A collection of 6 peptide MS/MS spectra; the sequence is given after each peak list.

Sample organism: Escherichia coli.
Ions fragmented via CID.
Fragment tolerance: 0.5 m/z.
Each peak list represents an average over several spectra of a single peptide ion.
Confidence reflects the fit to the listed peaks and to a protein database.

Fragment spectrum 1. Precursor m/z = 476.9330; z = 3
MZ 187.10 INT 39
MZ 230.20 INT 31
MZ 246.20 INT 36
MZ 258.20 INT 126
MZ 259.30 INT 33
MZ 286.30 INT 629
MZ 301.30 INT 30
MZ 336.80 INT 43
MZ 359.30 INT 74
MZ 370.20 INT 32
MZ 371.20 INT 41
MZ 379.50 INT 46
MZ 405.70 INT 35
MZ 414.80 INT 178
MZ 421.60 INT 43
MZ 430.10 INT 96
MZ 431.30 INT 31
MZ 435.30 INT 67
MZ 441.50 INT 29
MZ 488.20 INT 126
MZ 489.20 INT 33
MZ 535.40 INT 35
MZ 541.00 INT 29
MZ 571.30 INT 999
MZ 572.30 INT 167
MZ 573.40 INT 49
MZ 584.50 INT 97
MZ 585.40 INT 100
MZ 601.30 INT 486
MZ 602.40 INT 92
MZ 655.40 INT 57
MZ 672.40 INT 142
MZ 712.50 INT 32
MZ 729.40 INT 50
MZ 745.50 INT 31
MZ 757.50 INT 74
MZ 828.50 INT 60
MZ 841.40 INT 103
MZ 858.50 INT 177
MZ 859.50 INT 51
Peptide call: FLNLIAGEPDIAR
Conf.: 0.99
Runners-up: none found
Mods: none; Monoisotopic mass: 1427.7773 Da; Matched intensity: 79%
Peaks accounted for:
MZ 187.10 INT 39 unknown
MZ 230.20 INT 31 unknown
MZ 246.20 INT 36 y2
MZ 258.20 INT 126 unknown
MZ 259.30 INT 33 unknown
MZ 286.30 INT 629 y5++
MZ 301.30 INT 30 unknown
MZ 336.80 INT 43 b6++
MZ 359.30 INT 74 y3
MZ 370.20 INT 32 unknown
MZ 371.20 INT 41 unknown
MZ 379.50 INT 46 unknown
MZ 405.70 INT 35 unknown
MZ 414.80 INT 178 y8++
MZ 421.60 INT 43 unknown
MZ 430.10 INT 96 b8++
MZ 431.30 INT 31 unknown
MZ 435.30 INT 67 unknown
MZ 441.50 INT 29 unknown
MZ 488.20 INT 126 b4
MZ 489.20 INT 33 b4 isotope
MZ 535.40 INT 35 unknown
MZ 541.00 INT 29 unknown
MZ 571.30 INT 999 y5
MZ 572.30 INT 167 y5 isotope
MZ 573.40 INT 49 unknown
MZ 584.50 INT 97 unknown
MZ 585.40 INT 100 unknown
MZ 601.30 INT 486 b5
MZ 602.40 INT 92 b5 isotope
MZ 655.40 INT 57 b6-NH3
MZ 672.40 INT 142 b6
MZ 712.50 INT 32 unknown
MZ 729.40 INT 50 b7
MZ 745.50 INT 31 unknown
MZ 757.50 INT 74 y7
MZ 828.50 INT 60 y8
MZ 841.40 INT 103 b8-NH3
MZ 858.50 INT 177 b8
MZ 859.50 INT 51 b8 isotope

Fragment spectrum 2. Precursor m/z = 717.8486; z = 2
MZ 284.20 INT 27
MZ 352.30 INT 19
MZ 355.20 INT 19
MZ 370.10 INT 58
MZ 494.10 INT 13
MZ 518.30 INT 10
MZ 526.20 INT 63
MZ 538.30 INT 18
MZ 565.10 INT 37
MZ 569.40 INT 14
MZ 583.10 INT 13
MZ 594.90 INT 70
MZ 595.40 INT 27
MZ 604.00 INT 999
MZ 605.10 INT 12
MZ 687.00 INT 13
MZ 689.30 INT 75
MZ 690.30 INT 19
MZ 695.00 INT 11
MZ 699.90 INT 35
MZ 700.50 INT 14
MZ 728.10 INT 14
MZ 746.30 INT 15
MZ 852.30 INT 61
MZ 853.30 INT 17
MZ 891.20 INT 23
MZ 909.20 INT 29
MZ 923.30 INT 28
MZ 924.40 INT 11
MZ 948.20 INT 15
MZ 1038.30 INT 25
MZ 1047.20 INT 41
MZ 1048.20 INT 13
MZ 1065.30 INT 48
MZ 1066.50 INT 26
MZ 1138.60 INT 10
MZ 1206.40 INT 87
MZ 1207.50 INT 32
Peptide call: EVPADAYYGVHTL
Conf.: 0.99
Runners-up: none found
Mods: none; Monoisotopic mass: 1433.6827 Da; Matched intensity: 83%
Peaks accounted for:
MZ 284.20 INT 27 unknown
MZ 352.30 INT 19 unknown
MZ 355.20 INT 19 unknown
MZ 370.10 INT 58 y3
MZ 494.10 INT 13 b5-H2O
MZ 518.30 INT 10 unknown
MZ 526.20 INT 63 y5
MZ 538.30 INT 18 unknown
MZ 565.10 INT 37 b6-H2O
MZ 569.40 INT 14 unknown
MZ 583.10 INT 13 b6
MZ 594.90 INT 70 unknown
MZ 595.40 INT 27 unknown
MZ 604.00 INT 999 y11++
MZ 605.10 INT 12 unknown
MZ 687.00 INT 13 unknown
MZ 689.30 INT 75 y6
MZ 690.30 INT 19 y6 isotope
MZ 695.00 INT 11 unknown
MZ 699.90 INT 35 unknown
MZ 700.50 INT 14 unknown
MZ 728.10 INT 14 unknown
MZ 746.30 INT 15 unknown
MZ 852.30 INT 61 y7
MZ 853.30 INT 17 y7 isotope
MZ 891.20 INT 23 b8-H2O
MZ 909.20 INT 29 b8
MZ 923.30 INT 28 y8
MZ 924.40 INT 11 y8 isotope
MZ 948.20 INT 15 unknown
MZ 1038.30 INT 25 y9
MZ 1047.20 INT 41 b10-H2O
MZ 1048.20 INT 13 b10-H2O isotope
MZ 1065.30 INT 48 b10
MZ 1066.50 INT 26 b10 isotope
MZ 1138.60 INT 10 unknown
MZ 1206.40 INT 87 y11
MZ 1207.50 INT 32 y11 isotope

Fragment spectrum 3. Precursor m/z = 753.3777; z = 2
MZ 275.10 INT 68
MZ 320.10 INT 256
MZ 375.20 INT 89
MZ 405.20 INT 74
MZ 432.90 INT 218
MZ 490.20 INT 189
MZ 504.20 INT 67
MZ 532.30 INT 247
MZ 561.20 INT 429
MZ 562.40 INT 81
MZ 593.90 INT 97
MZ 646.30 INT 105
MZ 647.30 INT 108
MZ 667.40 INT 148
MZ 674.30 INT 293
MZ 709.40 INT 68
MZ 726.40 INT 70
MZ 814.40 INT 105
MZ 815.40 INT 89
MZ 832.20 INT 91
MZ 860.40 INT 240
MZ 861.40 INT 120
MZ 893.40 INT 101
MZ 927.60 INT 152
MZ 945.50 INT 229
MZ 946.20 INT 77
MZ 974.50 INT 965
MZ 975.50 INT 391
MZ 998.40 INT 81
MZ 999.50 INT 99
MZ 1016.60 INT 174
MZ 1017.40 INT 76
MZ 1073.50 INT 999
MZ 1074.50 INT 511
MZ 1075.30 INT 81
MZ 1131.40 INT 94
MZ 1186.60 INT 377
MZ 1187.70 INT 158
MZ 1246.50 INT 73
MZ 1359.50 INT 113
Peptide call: DGFIVNDALADDLK
Conf.: 0.99
Runners-up: none found
Mods: none; Monoisotopic mass: 1504.7409 Da; Matched intensity: 85%
Peaks accounted for:
MZ 275.10 INT 68 unknown
MZ 320.10 INT 256 b3
MZ 375.20 INT 89 y3
MZ 405.20 INT 74 a4
MZ 432.90 INT 218 unknown
MZ 490.20 INT 189 y4
MZ 504.20 INT 67 a5
MZ 532.30 INT 247 b5
MZ 561.20 INT 429 y5
MZ 562.40 INT 81 unknown
MZ 593.90 INT 97 y11++
MZ 646.30 INT 105 b6
MZ 647.30 INT 108 unknown
MZ 667.40 INT 148 y12++
MZ 674.30 INT 293 y6
MZ 709.40 INT 68 unknown
MZ 726.40 INT 70 unknown
MZ 814.40 INT 105 b8-H2O
MZ 815.40 INT 89 unknown
MZ 832.20 INT 91 unknown
MZ 860.40 INT 240 y8
MZ 861.40 INT 120 y8 isotope
MZ 893.40 INT 101 unknown
MZ 927.60 INT 152 unknown
MZ 945.50 INT 229 b9
MZ 946.20 INT 77 unknown
MZ 974.50 INT 965 y9
MZ 975.50 INT 391 y9 isotope
MZ 998.40 INT 81 b10-H2O
MZ 999.50 INT 99 b10-NH3
MZ 1016.60 INT 174 b10
MZ 1017.40 INT 76 b10 isotope
MZ 1073.50 INT 999 y10
MZ 1074.50 INT 511 y10 isotope
MZ 1075.30 INT 81 unknown
MZ 1131.40 INT 94 b11
MZ 1186.60 INT 377 y11
MZ 1187.70 INT 158 y11 isotope
MZ 1246.50 INT 73 b12
MZ 1359.50 INT 113 b13

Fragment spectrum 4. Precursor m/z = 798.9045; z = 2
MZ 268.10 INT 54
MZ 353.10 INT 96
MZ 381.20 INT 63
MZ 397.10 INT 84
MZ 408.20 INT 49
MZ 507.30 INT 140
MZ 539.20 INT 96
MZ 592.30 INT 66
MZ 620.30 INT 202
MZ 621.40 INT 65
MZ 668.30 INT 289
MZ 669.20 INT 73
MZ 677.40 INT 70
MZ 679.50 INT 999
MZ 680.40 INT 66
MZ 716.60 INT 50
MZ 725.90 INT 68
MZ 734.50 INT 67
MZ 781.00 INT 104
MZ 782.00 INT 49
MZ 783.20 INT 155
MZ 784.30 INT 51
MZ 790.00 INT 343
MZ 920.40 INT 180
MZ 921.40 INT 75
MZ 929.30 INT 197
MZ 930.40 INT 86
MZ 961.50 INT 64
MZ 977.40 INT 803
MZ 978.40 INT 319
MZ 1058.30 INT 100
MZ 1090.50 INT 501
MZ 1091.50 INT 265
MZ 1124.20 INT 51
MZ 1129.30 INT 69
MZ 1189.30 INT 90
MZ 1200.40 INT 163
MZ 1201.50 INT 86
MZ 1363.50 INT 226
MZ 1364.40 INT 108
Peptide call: E(pyro)KPAVLGHDEAAYSK
Conf.: 0.99
Runners-up: none found
Mods: cyclisation to pyroglutamate on E1; Monoisotopic mass: 1595.7944 Da; Matched intensity: 91%
Peaks accounted for:
MZ 268.10 INT 54 unknown
MZ 353.10 INT 96 unknown
MZ 381.20 INT 63 unknown
MZ 397.10 INT 84 y3
MZ 408.20 INT 49 b4
MZ 507.30 INT 140 b5
MZ 539.20 INT 96 y5
MZ 592.30 INT 66 a6
MZ 620.30 INT 202 b6
MZ 621.40 INT 65 b6 isotope
MZ 668.30 INT 289 y6
MZ 669.20 INT 73 y6 isotope
MZ 677.40 INT 70 b7
MZ 679.50 INT 999 y13++
MZ 680.40 INT 66 unknown
MZ 716.60 INT 50 unknown
MZ 725.90 INT 68 b14++
MZ 734.50 INT 67 y14-H2O++
MZ 781.00 INT 104 unknown
MZ 782.00 INT 49 unknown
MZ 783.20 INT 155 y7
MZ 784.30 INT 51 y7 isotope
MZ 790.00 INT 343 parent-H2O++
MZ 920.40 INT 180 y8
MZ 921.40 INT 75 y8 isotope
MZ 929.30 INT 197 b9
MZ 930.40 INT 86 b9 isotope
MZ 961.50 INT 64 unknown
MZ 977.40 INT 803 y9
MZ 978.40 INT 319 y9 isotope
MZ 1058.30 INT 100 b10
MZ 1090.50 INT 501 y10
MZ 1091.50 INT 265 y10 isotope
MZ 1124.20 INT 51 unknown
MZ 1129.30 INT 69 b11
MZ 1189.30 INT 90 y11
MZ 1200.40 INT 163 b12
MZ 1201.50 INT 86 b12 isotope
MZ 1363.50 INT 226 b13
MZ 1364.40 INT 108 b13 isotope

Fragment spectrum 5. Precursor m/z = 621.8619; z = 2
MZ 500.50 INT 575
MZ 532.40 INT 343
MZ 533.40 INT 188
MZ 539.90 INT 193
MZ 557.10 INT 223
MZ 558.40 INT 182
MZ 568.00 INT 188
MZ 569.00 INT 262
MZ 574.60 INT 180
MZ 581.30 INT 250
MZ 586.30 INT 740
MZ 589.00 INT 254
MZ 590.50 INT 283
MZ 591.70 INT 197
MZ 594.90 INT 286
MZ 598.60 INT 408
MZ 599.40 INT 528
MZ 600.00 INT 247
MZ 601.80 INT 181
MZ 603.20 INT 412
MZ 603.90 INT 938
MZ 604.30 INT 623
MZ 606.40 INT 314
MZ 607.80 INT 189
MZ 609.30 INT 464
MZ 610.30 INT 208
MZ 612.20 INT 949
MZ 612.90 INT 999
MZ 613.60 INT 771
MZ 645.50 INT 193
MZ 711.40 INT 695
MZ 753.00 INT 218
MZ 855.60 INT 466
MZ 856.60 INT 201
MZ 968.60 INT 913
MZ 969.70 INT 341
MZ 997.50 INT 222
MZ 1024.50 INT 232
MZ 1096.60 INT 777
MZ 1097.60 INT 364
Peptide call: AGDRVVISGLQK
Conf.: 0.99
Runners-up: none found
Mods: none; Monoisotopic mass: 1241.7092 Da; Matched intensity: 38%
Peaks accounted for:
MZ 500.50 INT 575 y9++
MZ 532.40 INT 343 y5
MZ 533.40 INT 188 unknown
MZ 539.90 INT 193 unknown
MZ 557.10 INT 223 unknown
MZ 558.40 INT 182 unknown
MZ 568.00 INT 188 unknown
MZ 569.00 INT 262 unknown
MZ 574.60 INT 180 unknown
MZ 581.30 INT 250 b6-NH3
MZ 586.30 INT 740 unknown
MZ 589.00 INT 254 unknown
MZ 590.50 INT 283 unknown
MZ 591.70 INT 197 unknown
MZ 594.90 INT 286 unknown
MZ 598.60 INT 408 unknown
MZ 599.40 INT 528 unknown
MZ 600.00 INT 247 unknown
MZ 601.80 INT 181 unknown
MZ 603.20 INT 412 unknown
MZ 603.90 INT 938 unknown
MZ 604.30 INT 623 unknown
MZ 606.40 INT 314 unknown
MZ 607.80 INT 189 unknown
MZ 609.30 INT 464 unknown
MZ 610.30 INT 208 unknown
MZ 612.20 INT 949 unknown
MZ 612.90 INT 999 parent-H2O++
MZ 613.60 INT 771 unknown
MZ 645.50 INT 193 y6
MZ 711.40 INT 695 b7
MZ 753.00 INT 218 unknown
MZ 855.60 INT 466 b9
MZ 856.60 INT 201 b9 isotope
MZ 968.60 INT 913 b10
MZ 969.70 INT 341 b10 isotope
MZ 997.50 INT 222 unknown
MZ 1024.50 INT 232 unknown
MZ 1096.60 INT 777 b11
MZ 1097.60 INT 364 b11 isotope

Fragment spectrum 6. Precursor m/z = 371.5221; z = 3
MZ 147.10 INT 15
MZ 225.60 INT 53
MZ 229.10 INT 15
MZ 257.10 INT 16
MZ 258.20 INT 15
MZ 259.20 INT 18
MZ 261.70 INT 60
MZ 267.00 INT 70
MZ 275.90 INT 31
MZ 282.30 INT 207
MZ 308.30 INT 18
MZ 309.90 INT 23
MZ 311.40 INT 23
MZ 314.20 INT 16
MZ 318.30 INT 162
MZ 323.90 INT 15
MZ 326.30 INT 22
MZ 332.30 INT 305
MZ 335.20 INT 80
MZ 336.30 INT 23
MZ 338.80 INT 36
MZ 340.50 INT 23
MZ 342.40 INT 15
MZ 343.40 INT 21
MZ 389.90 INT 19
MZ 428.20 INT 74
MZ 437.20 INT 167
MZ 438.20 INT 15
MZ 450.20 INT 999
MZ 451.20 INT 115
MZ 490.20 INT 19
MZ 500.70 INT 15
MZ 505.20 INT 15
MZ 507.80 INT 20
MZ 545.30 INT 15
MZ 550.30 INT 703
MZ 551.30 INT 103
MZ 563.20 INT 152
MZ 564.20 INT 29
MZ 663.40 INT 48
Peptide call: DHALLIDC(cam)R
Conf.: 0.99
Runners-up: none found
Mods: carbamidomethylation on C8; Monoisotopic mass: 1111.5444 Da; Matched intensity: 80%
Peaks accounted for:
MZ 147.10 INT 15 unknown
MZ 225.60 INT 53 y3++
MZ 229.10 INT 15 unknown
MZ 257.10 INT 16 unknown
MZ 258.20 INT 15 unknown
MZ 259.20 INT 18 unknown
MZ 261.70 INT 60 unknown
MZ 267.00 INT 70 unknown
MZ 275.90 INT 31 b5++
MZ 282.30 INT 207 y4++
MZ 308.30 INT 18 unknown
MZ 309.90 INT 23 unknown
MZ 311.40 INT 23 unknown
MZ 314.20 INT 16 unknown
MZ 318.30 INT 162 unknown
MZ 323.90 INT 15 unknown
MZ 326.30 INT 22 unknown
MZ 332.30 INT 305 b6++
MZ 335.20 INT 80 y2
MZ 336.30 INT 23 unknown
MZ 338.80 INT 36 y5++
MZ 340.50 INT 23 unknown
MZ 342.40 INT 15 unknown
MZ 343.40 INT 21 unknown
MZ 389.90 INT 19 unknown
MZ 428.20 INT 74 unknown
MZ 437.20 INT 167 b4
MZ 438.20 INT 15 b4 isotope
MZ 450.20 INT 999 y3
MZ 451.20 INT 115 y3 isotope
MZ 490.20 INT 19 unknown
MZ 500.70 INT 15 unknown
MZ 505.20 INT 15 unknown
MZ 507.80 INT 20 unknown
MZ 545.30 INT 15 unknown
MZ 550.30 INT 703 b5
MZ 551.30 INT 103 b5 isotope
MZ 563.20 INT 152 y4
MZ 564.20 INT 29 y4 isotope
MZ 663.40 INT 48 b6